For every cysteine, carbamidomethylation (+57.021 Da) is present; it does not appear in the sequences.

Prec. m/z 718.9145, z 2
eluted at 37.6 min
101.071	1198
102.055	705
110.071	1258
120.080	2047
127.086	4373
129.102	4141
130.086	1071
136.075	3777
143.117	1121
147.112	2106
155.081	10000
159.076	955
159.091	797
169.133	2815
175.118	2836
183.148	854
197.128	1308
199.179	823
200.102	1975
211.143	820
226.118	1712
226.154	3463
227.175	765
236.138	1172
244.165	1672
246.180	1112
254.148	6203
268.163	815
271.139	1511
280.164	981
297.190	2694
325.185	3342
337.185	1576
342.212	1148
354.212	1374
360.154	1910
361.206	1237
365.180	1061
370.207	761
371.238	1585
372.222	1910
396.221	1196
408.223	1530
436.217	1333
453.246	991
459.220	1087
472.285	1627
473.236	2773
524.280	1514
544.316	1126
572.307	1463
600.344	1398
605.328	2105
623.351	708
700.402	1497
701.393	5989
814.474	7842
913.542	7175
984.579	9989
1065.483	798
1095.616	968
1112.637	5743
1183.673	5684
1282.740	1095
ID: GPVAQAVITQTPVR (very strong)
Modified residues: none
Elemental formula: C63H109N19O19
Monoisotopic mass: 1435.8147 Da
Share of listed intensity explained: 68%
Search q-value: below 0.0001
Protein match: Aldehyde dehydrogenase (PHATRDRAFT_31906, B7FPN7)
Residues: 260-273
Neutral mass: 1435.814 Da
Order not shown by the fragments: G1-P2, P12-V13
Identified fragments:
101.071	Q immonium
127.086	a(2)
155.081	b(2)
169.133	int(PV-CO)
175.118	y(1)
197.128	int(PV)
200.102	int(AQ)
226.154	a(3)
236.138	b(3)-H2O
254.148	b(3)
268.163	int(PVA)
271.139	int(AQA)
297.190	a(4)
325.185	b(4)
354.212	y(3)-NH3
370.207	int(VAQA)
371.238	y(3)
396.221	int(PVAQ)
436.217	b(5)-NH3
453.246	b(5)
472.285	y(4)
524.280	b(6)
600.344	y(5)
623.351	b(7)
701.393	y(6)
814.474	y(7)
913.542	y(8)
984.579	y(9)
1095.616	y(10)-NH3
1112.637	y(10)
1183.673	y(11)
1282.740	y(12)

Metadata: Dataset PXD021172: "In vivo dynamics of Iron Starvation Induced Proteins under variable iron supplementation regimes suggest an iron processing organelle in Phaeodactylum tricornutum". Organism of origin: Phaeodactylum tricornutum. Recorded for this sample: material: cells. Protease used: trypsin. Instrument | Q Exactive Plus.